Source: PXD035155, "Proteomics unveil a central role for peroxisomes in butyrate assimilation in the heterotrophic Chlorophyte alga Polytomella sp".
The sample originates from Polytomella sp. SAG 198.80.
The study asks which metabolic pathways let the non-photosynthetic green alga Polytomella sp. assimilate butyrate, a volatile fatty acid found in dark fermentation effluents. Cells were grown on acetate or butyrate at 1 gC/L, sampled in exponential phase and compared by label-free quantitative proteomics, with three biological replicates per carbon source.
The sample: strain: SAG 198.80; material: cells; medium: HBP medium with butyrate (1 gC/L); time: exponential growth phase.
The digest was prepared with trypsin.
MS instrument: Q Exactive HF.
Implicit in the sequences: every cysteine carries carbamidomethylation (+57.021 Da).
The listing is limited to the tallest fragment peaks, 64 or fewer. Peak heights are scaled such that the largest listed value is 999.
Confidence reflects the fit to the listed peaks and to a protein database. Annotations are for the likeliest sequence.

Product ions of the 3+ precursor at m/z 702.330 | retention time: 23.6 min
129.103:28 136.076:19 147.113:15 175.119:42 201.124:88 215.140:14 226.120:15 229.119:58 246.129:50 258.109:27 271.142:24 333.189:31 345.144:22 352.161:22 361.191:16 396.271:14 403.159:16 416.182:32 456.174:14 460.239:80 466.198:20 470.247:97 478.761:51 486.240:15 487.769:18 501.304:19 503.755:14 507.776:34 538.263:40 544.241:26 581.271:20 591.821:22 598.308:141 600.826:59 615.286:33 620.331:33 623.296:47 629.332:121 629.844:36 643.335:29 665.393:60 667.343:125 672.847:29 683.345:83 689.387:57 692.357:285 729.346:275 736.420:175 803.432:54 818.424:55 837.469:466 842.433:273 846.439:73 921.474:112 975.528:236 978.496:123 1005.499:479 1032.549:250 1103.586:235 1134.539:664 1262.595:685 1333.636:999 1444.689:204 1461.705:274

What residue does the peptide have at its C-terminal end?
R, that is, arginine.

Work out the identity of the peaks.
y1 = 175.119 | y3 = 333.189 | y4 = 470.247 | y5 = 598.308 | y6 = 729.346 | y7 = 842.433 | y8 = 1005.499 | y9 = 1134.539 | y10 = 1262.595 | y11 = 1333.636 | y12 = 1461.705 | b2 = 229.119 | y10-NH3^2+ = 623.296 | a2 = 201.124 | int(QE) = 258.109 | int(AAQ) = 271.142 | int(SGEA) = 345.144 | immonium Y = 136.076

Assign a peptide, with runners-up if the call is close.
VESGEAAQAQEYLMQHSAR (very high)

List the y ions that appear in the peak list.
y1, y3, y4, y5, y6, y7, y8, y9, y10, y11 and y12.